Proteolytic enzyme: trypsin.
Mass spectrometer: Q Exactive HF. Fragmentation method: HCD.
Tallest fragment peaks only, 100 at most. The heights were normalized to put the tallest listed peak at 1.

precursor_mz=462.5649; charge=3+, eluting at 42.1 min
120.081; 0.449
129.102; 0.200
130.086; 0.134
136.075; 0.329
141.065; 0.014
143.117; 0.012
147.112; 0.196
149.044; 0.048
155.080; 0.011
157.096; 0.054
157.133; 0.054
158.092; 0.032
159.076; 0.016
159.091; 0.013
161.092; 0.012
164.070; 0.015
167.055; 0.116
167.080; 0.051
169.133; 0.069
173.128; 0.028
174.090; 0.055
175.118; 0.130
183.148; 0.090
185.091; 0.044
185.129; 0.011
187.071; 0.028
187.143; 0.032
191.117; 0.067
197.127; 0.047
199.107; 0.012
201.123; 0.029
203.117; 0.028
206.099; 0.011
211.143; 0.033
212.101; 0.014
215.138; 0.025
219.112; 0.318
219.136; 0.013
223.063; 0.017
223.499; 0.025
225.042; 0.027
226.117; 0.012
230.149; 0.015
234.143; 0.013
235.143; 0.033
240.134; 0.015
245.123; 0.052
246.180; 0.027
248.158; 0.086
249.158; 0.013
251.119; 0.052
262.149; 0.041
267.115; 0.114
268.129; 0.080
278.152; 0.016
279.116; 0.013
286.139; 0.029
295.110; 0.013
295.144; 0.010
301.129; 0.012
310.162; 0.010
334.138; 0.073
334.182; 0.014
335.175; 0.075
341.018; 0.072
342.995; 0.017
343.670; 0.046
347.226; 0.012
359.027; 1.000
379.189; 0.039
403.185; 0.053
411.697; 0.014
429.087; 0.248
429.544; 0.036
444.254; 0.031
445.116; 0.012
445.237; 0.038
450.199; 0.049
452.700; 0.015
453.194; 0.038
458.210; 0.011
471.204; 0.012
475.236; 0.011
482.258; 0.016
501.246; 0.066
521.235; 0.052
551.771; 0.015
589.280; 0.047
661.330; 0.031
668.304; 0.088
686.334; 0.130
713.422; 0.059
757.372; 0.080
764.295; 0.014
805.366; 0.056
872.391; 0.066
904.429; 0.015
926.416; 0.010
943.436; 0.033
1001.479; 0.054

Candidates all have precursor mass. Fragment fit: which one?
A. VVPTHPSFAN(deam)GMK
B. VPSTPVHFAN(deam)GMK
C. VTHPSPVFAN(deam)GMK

VPSTPVHFAN(deam)GMK (B).

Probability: 0.99
Interpreted peaks:
  120.081 immonium F
  129.102 y1-H2O
  130.086 y1-NH3
  147.112 y1
  169.133 a2
  197.127 b2
  268.129 int. PST-H2O
  278.152 y2
  286.139 int. PST
  334.138 int. FAN(deam)
  335.175 y3
  403.185 y7++
  429.544 y12+++
  450.199 y4
  482.258 b5
  501.246 y9++
  521.235 y5
  551.771 y10++
  668.304 y6
  805.366 y7
  904.429 y8
  1001.479 y9